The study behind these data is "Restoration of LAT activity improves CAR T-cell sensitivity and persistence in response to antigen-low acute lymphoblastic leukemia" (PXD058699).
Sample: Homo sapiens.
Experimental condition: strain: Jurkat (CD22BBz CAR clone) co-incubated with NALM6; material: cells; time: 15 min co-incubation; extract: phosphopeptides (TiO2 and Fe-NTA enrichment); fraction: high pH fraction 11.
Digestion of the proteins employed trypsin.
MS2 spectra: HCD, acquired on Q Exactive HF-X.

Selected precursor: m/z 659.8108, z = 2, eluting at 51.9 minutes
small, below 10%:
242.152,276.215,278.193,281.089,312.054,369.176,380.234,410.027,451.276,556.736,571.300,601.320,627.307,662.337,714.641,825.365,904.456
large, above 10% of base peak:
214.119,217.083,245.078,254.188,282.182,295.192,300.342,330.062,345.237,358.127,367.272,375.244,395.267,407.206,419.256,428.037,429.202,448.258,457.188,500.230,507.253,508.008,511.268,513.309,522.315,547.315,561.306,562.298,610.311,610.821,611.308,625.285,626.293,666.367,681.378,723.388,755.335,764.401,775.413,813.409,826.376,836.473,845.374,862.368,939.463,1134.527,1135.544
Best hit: LS[Phospho]VIAEDSESGK[Label:2H(4)] (0.99)
Modifications: phosphorylation on S2 and a SILAC label on K12
Molecular formula: C51H84[2H]4N13O25P
Calculated mass: 1317.6003 Da
Share of listed intensity explained: 30%
Protein match: Interleukin-10 receptor subunit beta (IL10RB, Q08334)
Protein positions: 295-306
Protein's organism: Homo sapiens
Residues the ladder does not order: L1-S2, S8-E9, S10-K12
Marked peaks:
b2 281.089
b3-H3PO4 282.182
y3 295.192
b4-H3PO4 395.267
y4-NH3 407.206
y5 511.268
parent-H3PO4^2 610.821
y6 626.293
y7 755.335
y8 826.376
y9 939.463